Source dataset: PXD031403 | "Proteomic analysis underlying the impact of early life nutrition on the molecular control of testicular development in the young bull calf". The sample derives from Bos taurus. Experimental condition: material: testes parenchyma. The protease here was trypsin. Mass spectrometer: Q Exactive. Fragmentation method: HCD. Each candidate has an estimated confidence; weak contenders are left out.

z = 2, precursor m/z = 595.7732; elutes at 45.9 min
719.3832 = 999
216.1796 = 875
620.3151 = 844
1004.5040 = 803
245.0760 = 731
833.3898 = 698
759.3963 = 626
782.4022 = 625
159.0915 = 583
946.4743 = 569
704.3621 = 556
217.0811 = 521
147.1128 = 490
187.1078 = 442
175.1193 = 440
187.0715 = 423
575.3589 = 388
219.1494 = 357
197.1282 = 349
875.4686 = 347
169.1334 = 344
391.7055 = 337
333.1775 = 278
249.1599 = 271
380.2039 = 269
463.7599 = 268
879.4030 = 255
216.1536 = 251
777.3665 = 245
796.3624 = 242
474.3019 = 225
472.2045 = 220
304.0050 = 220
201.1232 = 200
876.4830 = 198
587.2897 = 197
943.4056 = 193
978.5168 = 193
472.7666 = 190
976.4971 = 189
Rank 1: DELEEELGEK [0.90]
Mods: none
Elemental formula: C49H79N11O23
Share of listed intensity explained: 20%
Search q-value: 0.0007
Protein match: Cingulin (CGN, F1MYN2)
Observed mass: 1189.532 Da
Order not fixed by the main ion series: D1-E2, E4-L7, G8-E9
What each peak is: y1 = 147.11; a2 = 217.08; b2 = 245.08; y3 = 333.18; y7 = 833.39; y8 = 946.47